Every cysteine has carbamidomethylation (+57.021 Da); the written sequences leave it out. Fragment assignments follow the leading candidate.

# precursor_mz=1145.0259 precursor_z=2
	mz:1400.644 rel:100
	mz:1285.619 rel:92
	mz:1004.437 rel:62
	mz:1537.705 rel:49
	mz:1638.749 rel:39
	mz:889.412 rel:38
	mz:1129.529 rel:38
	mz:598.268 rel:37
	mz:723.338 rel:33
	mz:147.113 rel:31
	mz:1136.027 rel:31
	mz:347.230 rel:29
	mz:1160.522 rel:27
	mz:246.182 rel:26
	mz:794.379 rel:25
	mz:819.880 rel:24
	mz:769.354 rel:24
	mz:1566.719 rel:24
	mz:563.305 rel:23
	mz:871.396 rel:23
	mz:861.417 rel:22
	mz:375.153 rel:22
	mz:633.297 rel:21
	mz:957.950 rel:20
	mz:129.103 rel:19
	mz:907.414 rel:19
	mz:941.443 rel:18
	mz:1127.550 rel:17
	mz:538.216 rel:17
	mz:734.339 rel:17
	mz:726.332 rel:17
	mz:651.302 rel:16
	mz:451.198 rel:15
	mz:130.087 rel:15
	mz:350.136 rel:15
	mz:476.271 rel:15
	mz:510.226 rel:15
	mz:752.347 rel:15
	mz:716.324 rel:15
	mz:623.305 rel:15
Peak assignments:
147.113 y1
246.182 y2
347.230 y3
476.271 y4
563.305 y5
723.338 y6
794.379 y7
941.443 y8
1129.529 y10
1285.619 y12
1400.644 y13
1537.705 y14
769.354 y14(2+)
1638.749 y15
819.880 y15(2+)
957.950 y17(2+)
375.153 b4
538.216 b5
651.302 b6
752.347 b7
889.412 b8
1004.437 b9
1160.522 b11
1566.719 b15
129.103 y1-18
130.087 y1-17
633.297 b6-18
734.339 b7-18
871.396 b8-18
623.305 a6
861.417 a8
1136.027 precursor-18(2+)
350.136 GEY internal
Proposed peptide: TSGEYLTHN(deam)GVSTFACSETVK [99%]
Formula: C97H149N25O37S; Precursor error: +4.6 ppm; Share of listed intensity explained: 88%; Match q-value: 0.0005; Protein: 2,3-bisphosphoglycerate-independent phosphoglycerate mutase 1 (PGM1, O04499); Residues: 340-360; Observed mass: 2288.037 Da; Residues whose order the peaks leave open: T1-E4, G10-V11, S12-T13

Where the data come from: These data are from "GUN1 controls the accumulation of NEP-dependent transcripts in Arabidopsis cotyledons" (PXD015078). Sample: Arabidopsis thaliana. Conditions of this sample: strain: Col-0; genotype: wild type; material: seedlings (cotyledons); treatment: lincomycin; time: 6 days after sowing; extract: soluble protein fraction. Proteins were cut into peptides with trypsin. Data acquired on Q Exactive.